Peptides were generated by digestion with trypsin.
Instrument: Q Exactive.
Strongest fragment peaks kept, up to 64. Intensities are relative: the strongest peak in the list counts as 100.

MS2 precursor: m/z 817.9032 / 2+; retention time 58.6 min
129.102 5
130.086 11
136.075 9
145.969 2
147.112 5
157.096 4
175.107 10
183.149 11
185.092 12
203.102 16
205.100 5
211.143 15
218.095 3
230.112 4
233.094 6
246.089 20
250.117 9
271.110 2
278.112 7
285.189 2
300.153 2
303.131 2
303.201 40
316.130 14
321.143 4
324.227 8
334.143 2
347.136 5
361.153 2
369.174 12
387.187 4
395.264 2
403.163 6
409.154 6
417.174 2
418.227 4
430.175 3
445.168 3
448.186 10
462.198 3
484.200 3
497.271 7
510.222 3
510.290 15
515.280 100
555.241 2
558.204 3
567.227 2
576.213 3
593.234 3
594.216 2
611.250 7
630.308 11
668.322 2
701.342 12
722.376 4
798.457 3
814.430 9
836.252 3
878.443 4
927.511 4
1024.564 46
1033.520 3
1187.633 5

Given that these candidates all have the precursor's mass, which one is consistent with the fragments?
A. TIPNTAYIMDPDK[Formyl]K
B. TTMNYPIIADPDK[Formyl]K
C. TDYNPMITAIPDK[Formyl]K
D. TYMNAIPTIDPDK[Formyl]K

TTMNYPIIADPDK[Formyl]K, choice B. Matching the b and y ions to the spectrum gives 5 for A, 14 for B, 4 for C and 5 for D.

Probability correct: 0.90
Interpreted peaks:
| m/z | ion |
|---|---|
| 147.112 | y(1) |
| 303.201 | y(2) |
| 418.227 | y(3) |
| 515.280 | y(4) |
| 630.308 | y(5) |
| 701.342 | y(6) |
| 814.430 | y(7) |
| 927.511 | y(8) |
| 1024.564 | y(9) |
| 1187.633 | y(10) |
| 203.102 | b(2) |
| 334.143 | b(3) |
| 448.186 | b(4) |
| 611.250 | b(5) |
| 129.102 | y(1)-H2O |
| 130.086 | y(1)-NH3 |
| 285.189 | y(2)-H2O |
| 497.271 | y(4)-H2O |
| 185.092 | b(2)-H2O |
| 316.130 | b(3)-H2O |
| 430.175 | b(4)-H2O |
| 593.234 | b(5)-H2O |
| 594.216 | b(5)-NH3 |
| 175.107 | a(2) |
| 183.149 | internal PI-CO |
| 205.100 | internal TM-CO |
| 211.143 | internal PI |
| 218.095 | internal MN-CO |
| 233.094 | internal TM |
| 246.089 | internal MN |
| 250.117 | internal NY-CO |
| 278.112 | internal NY |
| 300.153 | internal IAD |
| 324.227 | internal PII |
| 347.136 | internal TMN |
| 369.174 | internal PDK[Formyl] |
| 395.264 | internal PIIA |
| 409.154 | internal MNY |
| 484.200 | internal DPDK[Formyl] |
| 510.290 | internal PIIAD |
| 136.075 | imm Y |